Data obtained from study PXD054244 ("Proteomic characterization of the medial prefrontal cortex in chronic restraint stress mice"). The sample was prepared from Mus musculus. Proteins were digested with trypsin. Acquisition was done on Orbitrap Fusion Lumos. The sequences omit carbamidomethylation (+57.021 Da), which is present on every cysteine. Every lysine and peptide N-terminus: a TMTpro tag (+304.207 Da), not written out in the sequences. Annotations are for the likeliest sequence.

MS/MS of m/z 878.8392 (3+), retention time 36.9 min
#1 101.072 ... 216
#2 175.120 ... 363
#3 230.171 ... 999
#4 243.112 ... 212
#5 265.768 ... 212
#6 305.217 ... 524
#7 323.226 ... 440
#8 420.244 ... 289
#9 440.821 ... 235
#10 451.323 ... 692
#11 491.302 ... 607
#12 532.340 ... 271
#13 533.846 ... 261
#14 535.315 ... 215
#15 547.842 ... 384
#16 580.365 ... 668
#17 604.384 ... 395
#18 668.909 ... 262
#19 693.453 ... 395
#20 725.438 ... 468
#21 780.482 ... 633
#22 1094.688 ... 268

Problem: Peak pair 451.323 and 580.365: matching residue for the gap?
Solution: The observed gap, 129.042, agrees with the residue mass of glutamate (E), 129.043.

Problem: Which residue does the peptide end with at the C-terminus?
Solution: Lysine (K)

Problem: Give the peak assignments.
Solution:
- 101.072: immonium Q
- 243.112: internal QN
- 305.217: whole tag
- 420.244: b1
- 451.323: y1
- 491.302: b3²⁺
- 547.842: b4²⁺
- 580.365: y2
- 604.384: b5²⁺
- 693.453: y3
- 725.438: b7²⁺
- 780.482: y4
- 1094.688: b4

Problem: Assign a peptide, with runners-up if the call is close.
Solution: DKEILQNYNQSLEK 99%

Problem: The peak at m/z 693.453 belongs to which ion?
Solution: The annotation at m/z 693.453 is y3, which stands for the last 3 residues (LEK), charge 1+.